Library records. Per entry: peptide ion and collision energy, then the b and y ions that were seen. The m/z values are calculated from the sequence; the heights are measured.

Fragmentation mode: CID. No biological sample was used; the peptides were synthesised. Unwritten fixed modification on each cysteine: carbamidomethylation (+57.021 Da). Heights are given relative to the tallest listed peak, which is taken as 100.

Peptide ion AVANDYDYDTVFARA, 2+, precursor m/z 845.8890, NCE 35
242.15 / 0.52 [b3+]
246.16 / 1.74 [y2+]
317.19 / 6.03 [y3+]
356.19 / 2.01 [b4+]
390.21 / 0.63 [y7++]
464.26 / 48.90 [y4+]
471.22 / 5.40 [b5+]
529.25 / 2.91 [y9++]
563.33 / 10.40 [y5+]
610.78 / 2.12 [y10++]
634.28 / 5.42 [b6+]
664.38 / 14.37 [y6+]
668.30 / 9.52 [y11++]
725.32 / 6.15 [y12++]
749.31 / 12.10 [b7+]
760.84 / 15.84 [y13++]
779.40 / 24.67 [y7+]
801.37 / 100.00 [b14++]
810.37 / 15.98 [y14++]
912.37 / 4.28 [b8+]
942.47 / 19.71 [y8+]
1027.40 / 6.88 [b9+]
1057.49 / 26.90 [y9+]
1128.45 / 7.10 [b10+]
1220.56 / 19.53 [y10+]
1227.52 / 15.50 [b11+]
1335.59 / 8.66 [y11+]
1374.58 / 3.15 [b12+]
1445.62 / 2.36 [b13+]
1449.63 / 4.79 [y12+]
1520.67 / 4.75 [y13+]
1619.73 / 0.16 [y14+]

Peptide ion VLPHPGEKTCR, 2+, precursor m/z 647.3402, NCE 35
213.16 / 0.76 [b2+]
301.18 / 0.04 [b6++]
310.21 / 0.32 [b3+]
335.15 / 0.22 [y2+]
347.17 / 0.05 [y5++]
424.21 / 4.50 [y7++]
436.20 / 1.11 [y3+]
447.27 / 4.89 [b4+]
480.27 / 0.05 [b9++]
492.74 / 3.03 [y8++]
541.26 / 100.00 [y9++]
544.32 / 0.38 [b5+]
560.28 / 0.17 [b10++]
564.29 / 2.82 [y4+]
597.81 / 4.92 [y10++]
601.35 / 0.58 [b6+]
693.33 / 0.48 [y5+]
730.39 / 1.80 [b7+]
750.36 / 1.78 [y6+]
847.41 / 51.46 [y7+]
858.48 / 0.55 [b8+]
959.53 / 0.10 [b9+]
984.47 / 2.84 [y8+]
1081.52 / 6.78 [y9+]
1119.56 / 0.36 [b10+]
1194.60 / 0.02 [y10+]

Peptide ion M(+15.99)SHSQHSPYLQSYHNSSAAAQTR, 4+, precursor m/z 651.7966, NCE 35
202.62 / 0.39 [y3++]
235.07 / 1.23 [b2+]
238.13 / 0.28 [y4++]
271.11 / 0.53 [b7+++]
276.17 / 2.24 [y2+]
294.12 / 0.49 [b5++]
309.17 / 0.89 [y6++]
348.17 / 2.73 [y10+++]
357.82 / 0.35 [b9+++]
362.65 / 7.29 [b6++]
372.13 / 2.06 [b3+]
404.23 / 3.36 [y3+]
406.16 / 37.72 [b7++]
454.69 / 2.77 [b8++]
459.17 / 1.12 [b4+]
467.21 / 1.64 [b12+++]
474.22 / 0.41 [y13+++]
475.26 / 9.76 [y4+]
521.56 / 9.95 [b13+++]
521.75 / 9.95 [y10++]
536.22 / 6.85 [b9++]
546.30 / 17.64 [y5+]
566.27 / 4.20 [y15+++]
567.25 / 9.88 [b14+++]
587.22 / 4.07 [b5+]
598.62 / 44.97 [y16+++]
603.29 / 14.90 [y11++]
605.26 / 13.48 [b15+++]
617.34 / 13.70 [y6+]
627.63 / 29.49 [y17+++]
634.27 / 31.13 [b16+++]
646.80 / 0.50 [y12++]
656.79 / 0.26 [b11++]
686.96 / 2.83 [b18+++]
700.31 / 4.71 [b12++]
704.37 / 18.90 [y7+]
710.64 / 11.40 [b19+++]
710.83 / 11.40 [y13++]
724.28 / 11.25 [b6+]
745.02 / 7.93 [y20+++]
767.37 / 17.80 [y14++]
777.01 / 1.10 [b21+++]
790.70 / 3.57 [y21+++]
791.40 / 19.70 [y8+]
811.32 / 16.82 [b7+]
819.71 / 2.43 [y22+++]
848.91 / 8.61 [y15++]
850.37 / 6.52 [b14++]
897.43 / 100.00 [y16++]
905.44 / 13.09 [y9+]
907.39 / 0.85 [b15++]
908.37 / 0.57 [b8+]
940.95 / 5.34 [y17++]
994.42 / 1.74 [b17++]
1029.94 / 0.91 [b18++]
1042.50 / 2.59 [y10+]
1065.46 / 1.14 [b19++]
1100.98 / 0.90 [b20++]
1185.55 / 0.57 [y21++]
1205.57 / 0.30 [y11+]
1292.60 / 0.45 [y12+]
1312.57 / 0.16 [b11+]

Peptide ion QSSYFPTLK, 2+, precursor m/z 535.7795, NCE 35
216.10 / 4.81 [b2+]
260.20 / 1.24 [y2+]
303.13 / 0.81 [b3+]
303.19 / 0.81 [y5++]
361.24 / 3.27 [y3+]
384.72 / 2.51 [y6++]
428.23 / 7.48 [y7++]
458.30 / 100.00 [y4+]
466.19 / 1.51 [b4+]
471.75 / 0.56 [y8++]
605.37 / 89.06 [y5+]
613.26 / 1.80 [b5+]
710.31 / 0.49 [b6+]
768.43 / 7.34 [y6+]
811.36 / 0.40 [b7+]
855.46 / 19.20 [y7+]
924.45 / 1.98 [b8+]
942.49 / 1.89 [y8+]

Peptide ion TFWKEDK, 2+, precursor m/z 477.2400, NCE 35
147.11 / 3.63 [y1+]
249.12 / 18.80 [b2+]
260.14 / 0.02 [y4++]
262.14 / 24.78 [y2+]
282.15 / 0.01 [b4++]
346.67 / 0.03 [b5++]
353.18 / 7.60 [y5++]
391.18 / 5.83 [y3+]
404.19 / 0.20 [b6++]
426.72 / 11.26 [y6++]
435.20 / 4.38 [b3+]
519.28 / 11.00 [y4+]
563.30 / 4.89 [b4+]
692.34 / 25.44 [b5+]
705.36 / 100.00 [y5+]
807.37 / 13.94 [b6+]
852.43 / 1.84 [y6+]

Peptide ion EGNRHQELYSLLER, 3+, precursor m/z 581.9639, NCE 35
175.12 / 9.97 [y1+]
187.07 / 1.58 [b2+]
209.13 / 0.69 [y3++]
229.11 / 1.87 [b4++]
297.64 / 9.74 [b5++]
301.11 / 1.04 [b3+]
304.16 / 8.50 [y2+]
309.18 / 1.46 [y5++]
361.67 / 20.95 [b6++]
390.72 / 3.33 [y6++]
417.25 / 89.94 [y3+]
426.19 / 68.80 [b7++]
447.26 / 3.21 [y7++]
457.22 / 7.42 [b4+]
482.73 / 91.46 [b8++]
511.78 / 1.17 [y8++]
530.33 / 32.50 [y4+]
564.27 / 100.00 [b9++]
594.27 / 27.95 [b5+]
607.78 / 20.15 [b10++]
617.36 / 82.71 [y5+]
644.34 / 8.77 [y10++]
664.32 / 15.78 [b11++]
720.87 / 17.48 [b12++]
722.33 / 8.84 [b6+]
722.39 / 8.84 [y11++]
779.41 / 8.06 [y12++]
780.43 / 95.75 [y6+]
785.39 / 28.05 [b13++]
851.38 / 4.33 [b7+]
893.51 / 27.42 [y7+]
964.46 / 2.10 [b8+]
1022.55 / 17.33 [y8+]
1127.52 / 0.61 [b9+]
1150.61 / 3.03 [y9+]
1214.55 / 0.24 [b10+]
1327.64 / 0.15 [b11+]

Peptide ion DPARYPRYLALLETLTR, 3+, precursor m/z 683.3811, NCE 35
195.13 / 0.16 [y3++]
213.09 / 1.33 [b2+]
276.17 / 5.42 [y2+]
284.12 / 2.61 [b3+]
302.15 / 0.36 [b5++]
310.17 / 0.91 [y5++]
366.72 / 2.48 [y6++]
389.25 / 6.16 [y3+]
423.26 / 9.94 [y7++]
428.72 / 17.67 [b7++]
440.23 / 3.98 [b4+]
490.30 / 100.00 [y4+]
510.26 / 5.59 [b8++]
566.80 / 3.91 [b9++]
596.85 / 1.84 [y10++]
602.32 / 12.68 [b10++]
603.29 / 11.75 [b5+]
619.34 / 51.03 [y5+]
658.86 / 10.57 [b11++]
674.90 / 15.47 [y11++]
700.34 / 5.28 [b6+]
715.40 / 16.62 [b12++]
723.43 / 58.46 [y12++]
732.43 / 47.54 [y6+]
779.92 / 58.67 [b13++]
804.96 / 80.51 [y13++]
830.45 / 19.14 [b14++]
845.51 / 37.85 [y7+]
856.44 / 1.60 [b7+]
883.01 / 6.97 [y14++]
886.99 / 18.67 [b15++]
916.55 / 35.05 [y8+]
918.53 / 2.00 [y15++]
937.51 / 31.49 [b16++]
1019.51 / 0.53 [b8+]
1029.63 / 11.72 [y9+]
1132.59 / 0.42 [b9+]
1192.69 / 28.03 [y10+]
1203.63 / 0.17 [b10+]

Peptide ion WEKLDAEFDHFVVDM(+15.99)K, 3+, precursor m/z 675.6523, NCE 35
279.16 / 0.30 [b4++]
294.15 / 20.15 [y2+]
304.16 / 0.57 [y5++]
316.13 / 5.39 [b2+]
372.19 / 0.22 [b6++]
409.18 / 1.91 [y3+]
444.22 / 2.04 [b3+]
446.22 / 6.23 [y7++]
503.74 / 1.66 [y8++]
508.24 / 4.50 [y4+]
510.25 / 0.20 [b8++]
557.31 / 4.70 [b4+]
567.76 / 2.11 [b9++]
577.27 / 7.34 [y9++]
607.31 / 10.08 [y5+]
636.29 / 10.28 [b10++]
641.79 / 2.62 [y10++]
677.31 / 0.11 [y11++]
709.82 / 9.32 [b11++]
734.82 / 10.97 [y12++]
743.37 / 1.44 [b6+]
754.38 / 6.89 [y6+]
759.36 / 14.49 [b12++]
791.37 / 22.08 [y13++]
808.89 / 6.81 [b13++]
855.41 / 37.62 [y14++]
866.40 / 100.00 [b14++]
872.41 / 4.14 [b7+]
891.44 / 2.20 [y7+]
919.94 / 7.95 [y15++]
939.92 / 5.33 [b15++]
1006.47 / 0.96 [y8+]
1019.48 / 1.20 [b8+]
1134.51 / 4.65 [b9+]
1153.53 / 0.51 [y9+]
1271.57 / 0.36 [b10+]
1353.61 / 0.38 [y11+]
1418.64 / 0.06 [b11+]
1468.64 / 0.11 [y12+]
1517.71 / 0.13 [b12+]
1581.73 / 0.06 [y13+]
1616.77 / 0.30 [b13+]

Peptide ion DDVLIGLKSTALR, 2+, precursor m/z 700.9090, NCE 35
231.06 / 1.54 [b2+]
288.20 / 1.26 [y2+]
330.13 / 32.15 [b3+]
338.21 / 0.68 [y6++]
359.24 / 2.37 [y3+]
423.26 / 4.10 [y8++]
443.21 / 23.61 [b4+]
460.29 / 6.30 [y4+]
471.27 / 0.29 [b9++]
479.81 / 15.56 [y9++]
521.79 / 0.32 [b10++]
536.35 / 16.41 [y10++]
547.32 / 30.71 [y5+]
556.30 / 5.98 [b5+]
557.31 / 1.73 [b11++]
585.88 / 47.80 [y11++]
613.32 / 8.48 [b6+]
643.40 / 16.87 [y12++]
675.41 / 29.03 [y6+]
726.40 / 4.58 [b7+]
788.50 / 12.31 [y7+]
845.52 / 100.00 [y8+]
854.50 / 0.39 [b8+]
941.53 / 4.33 [b9+]
958.60 / 35.21 [y9+]
1042.58 / 0.40 [b10+]
1071.69 / 8.23 [y10+]
1113.61 / 0.54 [b11+]
1170.76 / 0.16 [y11+]
1226.70 / 1.05 [b12+]